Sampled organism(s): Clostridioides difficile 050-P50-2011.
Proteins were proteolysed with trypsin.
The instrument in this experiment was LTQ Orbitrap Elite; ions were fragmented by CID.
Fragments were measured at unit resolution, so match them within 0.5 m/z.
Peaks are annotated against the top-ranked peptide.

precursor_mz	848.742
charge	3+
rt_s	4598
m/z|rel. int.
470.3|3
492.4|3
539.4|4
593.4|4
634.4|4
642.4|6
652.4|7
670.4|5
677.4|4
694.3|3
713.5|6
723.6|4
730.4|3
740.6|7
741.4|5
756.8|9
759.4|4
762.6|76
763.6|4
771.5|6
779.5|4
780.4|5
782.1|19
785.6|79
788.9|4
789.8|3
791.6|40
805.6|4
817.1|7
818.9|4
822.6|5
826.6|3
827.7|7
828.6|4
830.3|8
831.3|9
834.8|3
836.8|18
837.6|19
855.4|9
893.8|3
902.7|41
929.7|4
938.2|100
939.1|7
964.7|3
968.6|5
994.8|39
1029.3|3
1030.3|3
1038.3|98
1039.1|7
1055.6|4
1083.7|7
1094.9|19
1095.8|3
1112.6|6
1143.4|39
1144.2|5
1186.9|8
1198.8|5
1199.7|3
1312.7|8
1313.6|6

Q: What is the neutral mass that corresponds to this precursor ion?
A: Applying (m/z − 1.00728) × 3 yields 2543.204 Da.

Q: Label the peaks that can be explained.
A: 492.4 y4; 593.4 y5 +T; 740.6 y6 +F; 855.4 y7 +D; 968.6 y8 +I; 1083.7 y9 +D; 1198.8 y10 +D; 1312.7 y11 +N; 782.1 y13^2 +HI; 902.7 y15^2 +LQ; 938.2 y16^2 +A; 994.8 y17^2 +I; 1038.3 y18^2 +S; 1094.9 y19^2 +I; 1143.4 y20^2 +P; 762.6 y20^3; 1186.9 y21^2 +S; 791.6 y21^3; 470.3 b5; 670.4 b7 +SI; 539.4 b6-18; 652.4 b7-18; 1313.6 y11+i

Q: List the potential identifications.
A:
* GDSPISIALQHINDDIDFTSEEK: secure

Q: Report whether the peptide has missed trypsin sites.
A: None.

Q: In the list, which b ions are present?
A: b5 and b7.